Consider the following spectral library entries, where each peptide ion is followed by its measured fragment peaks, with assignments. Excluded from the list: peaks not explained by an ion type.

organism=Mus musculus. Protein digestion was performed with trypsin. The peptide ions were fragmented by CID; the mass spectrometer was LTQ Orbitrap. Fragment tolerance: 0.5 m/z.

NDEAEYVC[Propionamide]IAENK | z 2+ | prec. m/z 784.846
261.29;7 [y2]
359.26;7 [b3]
372.29;8 [y3-H2O]
390.26;23 [y3]
430.20;7 [b4]
461.39;30 [y4]
541.14;7 [b5-H2O]
559.18;18 [b5]
574.35;18 [y5]
670.45;10 [y11^2+]
718.96;5 [y12-H2O^2+]
722.19;26 [b6]
723.27;10 [b6 isotope]
748.45;100 [y6]
749.45;32 [y6 isotope]
803.41;8 [b7-H2O]
804.40;23 [b7-NH3]
821.38;48 [b7]
822.48;21 [b7 isotope]
847.55;44 [y7]
848.55;17 [y7 isotope]
978.49;5 [b8-NH3]
993.65;7 [y8-NH3]
995.40;11 [b8]
1010.58;54 [y8]
1011.58;27 [y8 isotope]
1108.47;27 [b9]
1109.54;6 [b9 isotope]
1139.61;30 [y9]
1140.65;15 [y9 isotope]
1162.52;9 [b10-NH3]
1179.45;38 [b10]
1180.58;14 [b10 isotope]
1210.65;19 [y10]
1211.66;15 [y10 isotope]
1291.52;6 [b11-NH3]
1308.51;14 [b11]
1309.60;7 [b11 isotope]
Certainty: good, 90%